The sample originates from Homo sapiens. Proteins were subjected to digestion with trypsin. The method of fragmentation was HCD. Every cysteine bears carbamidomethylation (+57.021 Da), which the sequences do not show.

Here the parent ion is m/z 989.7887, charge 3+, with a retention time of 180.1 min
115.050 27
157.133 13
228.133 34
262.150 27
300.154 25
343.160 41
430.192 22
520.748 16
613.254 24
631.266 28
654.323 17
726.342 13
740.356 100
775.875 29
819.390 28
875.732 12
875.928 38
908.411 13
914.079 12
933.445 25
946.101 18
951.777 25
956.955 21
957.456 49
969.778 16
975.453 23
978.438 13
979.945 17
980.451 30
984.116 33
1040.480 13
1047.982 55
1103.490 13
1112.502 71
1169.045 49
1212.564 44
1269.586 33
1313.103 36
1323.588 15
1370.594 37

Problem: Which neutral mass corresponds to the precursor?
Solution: 2966.344 Da, from (m/z − 1.00728) × 3.

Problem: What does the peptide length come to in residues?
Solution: Its length is 27 residues.

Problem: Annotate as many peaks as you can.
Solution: {"262.150": "y2 +SR", "1040.480": "y9", "520.748": "y9++", "740.356": "y13++", "775.875": "y14++ +A", "819.390": "y15++ +S", "875.928": "y16++ +L", "933.445": "y17++ +D", "1047.982": "y19++ +ND", "1112.502": "y20++ +E", "1169.045": "y21++ +L", "1212.564": "y22++ +S", "1269.586": "y23++ +N", "1313.103": "y24++ +S", "875.732": "y24+++", "914.079": "y25+++ +D", "115.050": "b1 +[Carbamyl]-A", "228.133": "b2 +L", "343.160": "b3 +D", "430.192": "b4 +S", "631.266": "b6 +NS", "1103.490": "y20-H2O++", "613.254": "b6-H2O", "726.342": "b7-H2O", "984.116": "parent-NH3+++"}

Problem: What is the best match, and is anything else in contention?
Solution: [Carbamyl]-ALDSNSLENDDLSAPGREPGHFNPESR - 99%